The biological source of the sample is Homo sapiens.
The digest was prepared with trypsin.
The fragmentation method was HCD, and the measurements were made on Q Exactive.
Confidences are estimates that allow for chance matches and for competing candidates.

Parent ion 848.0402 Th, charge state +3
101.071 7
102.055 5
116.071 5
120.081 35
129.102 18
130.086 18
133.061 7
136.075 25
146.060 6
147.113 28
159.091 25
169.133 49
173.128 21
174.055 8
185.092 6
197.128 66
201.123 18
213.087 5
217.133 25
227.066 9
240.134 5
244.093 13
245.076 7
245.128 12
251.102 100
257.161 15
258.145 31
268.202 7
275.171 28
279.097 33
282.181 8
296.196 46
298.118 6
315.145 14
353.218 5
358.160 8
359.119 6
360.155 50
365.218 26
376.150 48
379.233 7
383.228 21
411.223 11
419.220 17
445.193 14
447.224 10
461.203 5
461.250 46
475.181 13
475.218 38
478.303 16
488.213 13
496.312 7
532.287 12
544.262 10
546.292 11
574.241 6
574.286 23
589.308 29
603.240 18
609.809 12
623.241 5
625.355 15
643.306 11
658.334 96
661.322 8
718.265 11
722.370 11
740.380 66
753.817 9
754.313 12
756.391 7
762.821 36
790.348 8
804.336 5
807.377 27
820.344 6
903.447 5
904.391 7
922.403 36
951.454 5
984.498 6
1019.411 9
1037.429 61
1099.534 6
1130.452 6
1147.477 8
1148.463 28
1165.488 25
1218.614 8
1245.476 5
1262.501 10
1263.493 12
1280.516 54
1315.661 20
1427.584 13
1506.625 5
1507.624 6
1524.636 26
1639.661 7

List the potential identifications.
DYPVVSIEDPFDQDDW[Dioxidation]GAWQK
ID confidence: highly likely

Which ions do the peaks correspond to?
251.102 [a2], 197.128 [int PV], 1037.429 [y8], 1280.516 [y10], 360.155 [int DPF], 169.133 [int PV-CO], 376.150 [b3], 461.250 [y3], 296.196 [int PVV], 475.218 [b4], 922.403 [y7], 762.821 [y12++], 120.081 [immonium F], 279.097 [b2], 258.145 [y2-NH3], 589.308 [y5], 1148.463 [y9-NH3], 275.171 [y2], 147.113 [y1], 807.377 [y6], 1524.636 [y12], 136.075 [immonium Y], 159.091 [immonium W], 1165.488 [y9], 217.133 [int PF-CO], 574.286 [b5], 173.128 [int SI-CO], 383.228 [int PVVS], 201.123 [int SI], 130.086 [y1-NH3], 603.240 [int PFDQD], 129.102 [y1-H2O], 257.161 [y2-H2O], 625.355 [int PVVSIE], 315.145 [int WQ], 445.193 [int SIED], 475.181 [int DPFD], 488.213 [int PFDQ], 244.093 [int DQ], 1427.584 [y11], 245.128 [int PF], 754.313 [y12-NH3++], 1263.493 [y10-NH3], 532.287 [y4], 546.292 [a5], 718.265 [int PFDQDD], 643.306 [b6-H2O], 1262.501 [y10-H2O], 447.224 [a4], 227.066 [int ED-H2O], 1019.411 [y8-H2O], 753.817 [y12-H2O++], 661.322 [b6], 1147.477 [y9-H2O], 790.348 [y6-NH3], 358.160 [int IED], 101.071 [immonium Q], 245.076 [int ED], 1639.661 [y13], 756.391 [b7-H2O], 904.391 [y7-H2O], 496.312 [int PVVSI], 185.092 [int DP-CO], 1507.624 [y12-H2O isotope], 359.119 [int DQD], 574.241 [y9-H2O++], 1506.625 [y12-H2O], 102.055 [immonium E], 213.087 [int DP], 903.447 [b8]

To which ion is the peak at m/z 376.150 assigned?
m/z 376.150, ion b3, the first 3 residues (DYP), charge 1+.

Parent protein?
Alpha-enolase (ENO1, P06733), residues 286 to 306.

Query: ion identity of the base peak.
For m/z 251.102, the assignment is a2: the first 2 residues (DY), charge 1+, minus CO.